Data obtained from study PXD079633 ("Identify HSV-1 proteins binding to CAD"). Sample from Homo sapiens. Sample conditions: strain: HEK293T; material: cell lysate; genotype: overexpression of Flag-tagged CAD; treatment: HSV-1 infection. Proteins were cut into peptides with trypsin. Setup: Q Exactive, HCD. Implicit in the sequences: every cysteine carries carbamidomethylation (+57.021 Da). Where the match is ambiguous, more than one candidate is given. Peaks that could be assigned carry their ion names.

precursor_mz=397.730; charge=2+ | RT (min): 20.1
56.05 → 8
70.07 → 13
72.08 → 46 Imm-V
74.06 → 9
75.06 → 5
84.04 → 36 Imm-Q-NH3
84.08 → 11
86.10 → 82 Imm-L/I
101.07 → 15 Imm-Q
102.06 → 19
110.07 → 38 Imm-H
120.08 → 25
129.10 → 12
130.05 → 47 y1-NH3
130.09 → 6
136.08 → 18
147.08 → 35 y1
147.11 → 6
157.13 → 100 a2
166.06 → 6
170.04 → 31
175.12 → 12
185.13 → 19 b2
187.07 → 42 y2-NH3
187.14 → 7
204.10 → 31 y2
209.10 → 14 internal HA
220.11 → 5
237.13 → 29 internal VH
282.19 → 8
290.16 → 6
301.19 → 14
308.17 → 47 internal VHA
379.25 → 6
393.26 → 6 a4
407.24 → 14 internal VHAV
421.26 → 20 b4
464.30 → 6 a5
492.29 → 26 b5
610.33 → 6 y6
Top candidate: AIVHAVGQ
How sure: confident
Runners-up: n/a
Monoisotopic mass: 793.4446 Da
Explained intensity: 74%
Backbone bonds with an ion: 5 of 7
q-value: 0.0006
Protein match: Multifunctional protein CAD (CAD, P27708)
Position in protein: 1184-1191
Taxon: Homo sapiens